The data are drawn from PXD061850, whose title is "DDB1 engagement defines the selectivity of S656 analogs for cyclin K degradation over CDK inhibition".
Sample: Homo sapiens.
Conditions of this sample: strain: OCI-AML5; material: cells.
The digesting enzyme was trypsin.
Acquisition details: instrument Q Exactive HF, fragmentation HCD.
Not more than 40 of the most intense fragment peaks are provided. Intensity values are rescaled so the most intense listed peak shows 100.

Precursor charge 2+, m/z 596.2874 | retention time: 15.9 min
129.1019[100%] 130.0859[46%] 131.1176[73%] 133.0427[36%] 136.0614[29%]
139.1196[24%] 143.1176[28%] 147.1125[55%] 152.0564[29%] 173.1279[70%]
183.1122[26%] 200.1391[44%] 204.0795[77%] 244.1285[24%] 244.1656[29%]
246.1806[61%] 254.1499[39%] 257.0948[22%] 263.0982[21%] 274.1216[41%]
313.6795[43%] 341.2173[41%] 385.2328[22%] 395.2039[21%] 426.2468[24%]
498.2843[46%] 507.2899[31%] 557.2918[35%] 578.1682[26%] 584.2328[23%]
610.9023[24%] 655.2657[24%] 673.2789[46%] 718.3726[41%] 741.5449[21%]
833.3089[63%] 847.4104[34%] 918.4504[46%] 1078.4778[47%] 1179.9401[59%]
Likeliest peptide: IC(+57.02)AENDKDVK
Probability: 0.99
Modifications: carbamidomethylation on C2
Calculated monoisotopic mass: 1190.5601 Da
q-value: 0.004
Measured neutral mass: 1190.560 Da
Fragment ions: 129.1019 y1-H2O | 130.0859 y1-NH3 | 133.0427 immonium C(cam) | 147.1125 y1 | 246.1806 y2 | 274.1216 b2 | 718.3726 y6 | 847.4104 y7 | 918.4504 y8 | 1078.4778 y9